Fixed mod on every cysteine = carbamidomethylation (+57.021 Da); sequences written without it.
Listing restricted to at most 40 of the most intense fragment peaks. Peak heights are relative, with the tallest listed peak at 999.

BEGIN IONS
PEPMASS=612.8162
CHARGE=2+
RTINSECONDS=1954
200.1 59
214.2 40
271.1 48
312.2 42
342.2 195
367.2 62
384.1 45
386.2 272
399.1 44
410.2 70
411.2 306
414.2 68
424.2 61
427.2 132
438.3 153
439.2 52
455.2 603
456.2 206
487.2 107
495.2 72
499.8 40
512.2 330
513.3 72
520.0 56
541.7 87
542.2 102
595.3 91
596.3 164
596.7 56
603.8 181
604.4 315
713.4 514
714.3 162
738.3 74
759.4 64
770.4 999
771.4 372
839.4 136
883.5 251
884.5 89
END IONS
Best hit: AAAQIGPETPNR
Confidence in the match: 99%
Modified residues: none | Intensity explained: 76% | From protein: Nucleoplasmin-like domain-containing protein (AB1Y20_005902, A0AB34J2Y4) | Observed mass: 1223.618 Da | Order taken from the database: P7-E8, P10-R12
Peak identities: 214.2: b3; 271.1: y2-H2O; 342.2: b4; 386.2: y3; 427.2: a5; 438.3: b5-NH3; 439.2: b5-NH3 M+1; 455.2: b5; 456.2: b5 M+1; 487.2: y4; 495.2: b6-NH3; 512.2: b6; 513.3: b6 M+1; 542.2: y10++; 603.8: prec-H2O++; 713.4: y6; 714.3: y6 M+1; 738.3: b8; 770.4: y7; 771.4: y7 M+1; 839.4: b9; 883.5: y8; 884.5: y8 M+1

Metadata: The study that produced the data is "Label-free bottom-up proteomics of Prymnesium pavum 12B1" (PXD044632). Organism of origin: Prymnesium parvum. Experimental condition: strain: 12B1; material: lyophilized cell pellet; extract: tryptic peptides (urea/SDS lysate). Proteins were proteolysed with trypsin. The spectra come from Orbitrap Fusion, and fragmentation was by CID. Expect fragment mass errors of up to 0.5 m/z.